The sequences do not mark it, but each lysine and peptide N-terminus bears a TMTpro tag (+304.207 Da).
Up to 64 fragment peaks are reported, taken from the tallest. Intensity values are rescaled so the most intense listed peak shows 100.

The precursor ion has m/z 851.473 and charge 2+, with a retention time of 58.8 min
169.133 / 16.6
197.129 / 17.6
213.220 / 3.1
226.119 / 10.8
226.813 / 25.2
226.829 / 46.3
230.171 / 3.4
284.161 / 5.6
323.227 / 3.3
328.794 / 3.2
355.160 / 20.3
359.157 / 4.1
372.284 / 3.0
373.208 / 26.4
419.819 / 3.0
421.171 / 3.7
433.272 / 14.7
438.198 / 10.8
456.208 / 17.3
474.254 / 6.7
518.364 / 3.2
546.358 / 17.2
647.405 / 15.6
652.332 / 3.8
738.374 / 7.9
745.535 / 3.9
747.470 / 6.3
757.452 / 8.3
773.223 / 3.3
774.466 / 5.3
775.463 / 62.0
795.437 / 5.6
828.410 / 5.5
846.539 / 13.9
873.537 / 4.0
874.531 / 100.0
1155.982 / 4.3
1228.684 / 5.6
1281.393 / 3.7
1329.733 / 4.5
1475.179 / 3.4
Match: QITQVPQETPVSA, 99%
Elemental formula: C68[13C]7H125N17[15N]2O25
Bonds covered: 7 of 12
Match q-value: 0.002
Peaks accounted for:
int(VP-CO): 169.133
int(VP): 197.129
int(PQ): 226.119
int(PVS): 284.161
int(PQE): 355.160
int(QET): 359.157
y4: 373.208
b1: 433.272
int(PQET): 456.208
y5: 474.254
a2: 518.364
b2: 546.358
b3: 647.405
int(PQETPV): 652.332
a4: 747.470
b4-H2O: 757.452
b4: 775.463
y8: 828.410
a5: 846.539
b5: 874.531
b8: 1228.684
b9: 1329.733

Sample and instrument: The protease here was trypsin. The measurements were made on Orbitrap Fusion Lumos.